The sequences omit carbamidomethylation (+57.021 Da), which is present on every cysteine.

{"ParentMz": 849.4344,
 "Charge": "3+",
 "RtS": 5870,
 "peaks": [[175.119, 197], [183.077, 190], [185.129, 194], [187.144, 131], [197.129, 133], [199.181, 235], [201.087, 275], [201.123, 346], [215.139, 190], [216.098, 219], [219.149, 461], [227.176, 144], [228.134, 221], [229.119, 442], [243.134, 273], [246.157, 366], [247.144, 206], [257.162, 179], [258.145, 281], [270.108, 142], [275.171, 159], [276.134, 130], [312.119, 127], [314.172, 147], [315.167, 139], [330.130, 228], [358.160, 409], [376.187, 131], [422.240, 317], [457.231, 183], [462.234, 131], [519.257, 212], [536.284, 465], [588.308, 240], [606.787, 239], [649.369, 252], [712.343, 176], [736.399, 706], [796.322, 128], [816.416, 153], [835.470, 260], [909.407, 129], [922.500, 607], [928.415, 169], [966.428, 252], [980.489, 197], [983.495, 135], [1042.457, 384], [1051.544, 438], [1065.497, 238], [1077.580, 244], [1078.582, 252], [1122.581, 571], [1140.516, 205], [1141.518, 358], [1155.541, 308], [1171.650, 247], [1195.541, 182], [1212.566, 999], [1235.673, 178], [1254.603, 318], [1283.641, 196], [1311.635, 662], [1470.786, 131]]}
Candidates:
* FVEAQHSENLGVIAESVSLNFQK (high, 99%)
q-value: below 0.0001
Marked peaks: b11 at 1212.57; y6 at 736.40; b12 at 1311.64; y8 at 922.50; y10 at 1122.58; y4 at 536.28; a2 at 219.15; int. VE at 229.12; y9 at 1051.54; b9 at 1042.46; int. SL at 201.12; y3 at 422.24; b10 at 1155.54; y2-NH3 at 258.15; int. EA at 201.09; y7 at 835.47; y5 at 649.37; b11²⁺ at 606.79; int. NL at 228.13; y4-NH3 at 519.26; b2 at 247.14; a12 at 1283.64; int. IA at 185.13; int. EA-H2O at 183.08; b11-NH3 at 1195.54; y2-H2O at 257.16; y11 at 1235.67; b6 at 712.34; b8 at 928.42; y2 at 275.17; int. IAE at 314.17; int. SLN at 315.17; b3 at 376.19; int. SLNF at 462.23; int. FQ at 276.13

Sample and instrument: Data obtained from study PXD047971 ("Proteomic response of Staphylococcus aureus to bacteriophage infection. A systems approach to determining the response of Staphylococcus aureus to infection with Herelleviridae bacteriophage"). Sample origin: Staphylococcus aureus. Sample details: strain: SA191REV (sequence type 239); material: cells; medium: LB. Cleaved with trypsin. Data acquired on Q Exactive HF.